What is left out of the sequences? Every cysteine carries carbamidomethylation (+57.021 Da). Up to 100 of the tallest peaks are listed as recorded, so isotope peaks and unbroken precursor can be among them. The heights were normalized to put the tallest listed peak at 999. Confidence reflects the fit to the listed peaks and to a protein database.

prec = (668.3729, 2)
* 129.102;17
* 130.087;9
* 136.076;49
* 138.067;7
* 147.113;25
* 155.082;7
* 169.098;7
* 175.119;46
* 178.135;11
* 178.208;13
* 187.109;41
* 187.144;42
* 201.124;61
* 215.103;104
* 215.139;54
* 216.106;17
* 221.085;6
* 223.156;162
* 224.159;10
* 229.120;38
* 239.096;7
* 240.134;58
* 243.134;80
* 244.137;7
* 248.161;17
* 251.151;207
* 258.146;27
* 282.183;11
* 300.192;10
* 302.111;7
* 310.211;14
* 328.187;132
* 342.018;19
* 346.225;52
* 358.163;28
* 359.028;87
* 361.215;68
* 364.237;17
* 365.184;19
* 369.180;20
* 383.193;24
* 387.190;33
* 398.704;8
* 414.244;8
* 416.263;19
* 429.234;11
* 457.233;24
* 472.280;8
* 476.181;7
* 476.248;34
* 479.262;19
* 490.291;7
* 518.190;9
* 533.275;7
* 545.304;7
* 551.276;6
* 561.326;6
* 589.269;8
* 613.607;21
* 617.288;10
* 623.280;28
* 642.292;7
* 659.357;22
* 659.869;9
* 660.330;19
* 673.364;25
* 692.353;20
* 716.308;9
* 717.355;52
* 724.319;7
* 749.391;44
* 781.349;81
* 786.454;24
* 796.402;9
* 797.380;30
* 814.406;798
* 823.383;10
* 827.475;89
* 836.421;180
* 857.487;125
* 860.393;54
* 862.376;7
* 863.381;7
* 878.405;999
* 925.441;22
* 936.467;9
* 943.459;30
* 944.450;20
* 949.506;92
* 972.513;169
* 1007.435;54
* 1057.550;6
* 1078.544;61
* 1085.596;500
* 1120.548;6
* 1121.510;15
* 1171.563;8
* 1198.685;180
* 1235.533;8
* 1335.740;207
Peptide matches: {"HLLDALQEQLR": "near certain"}
Modified residues: none | Molecular formula: C58H98N18O18 | Theoretical neutral mass: 1334.7306 Da | Error: +0.4 ppm | Matched intensity: 30% | Bond coverage: 9 of 10 | Precursor neutral mass: 1334.731 Da | Order not fixed by the main ion series: Q9-L10
Ion assignments: 175.119: y1, 223.156: a2, 224.159: a2 iso1, 251.151: b2, 346.225: b3-H2O, 364.237: b3, 416.263: y3, 479.262: b4, 545.304: y4, 673.364: y5, 786.454: y6, 857.487: y7, 972.513: y8, 1085.596: y9, 1198.685: y10, 1335.740: p

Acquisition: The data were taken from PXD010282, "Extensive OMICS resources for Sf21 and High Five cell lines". Organisms in this study: Spodoptera frugiperda and Trichoplusia ni. The enzyme used for digestion was trypsin. The peak lists were processed by MaxQuant, which moves fragments of known charge to their 1+ m/z.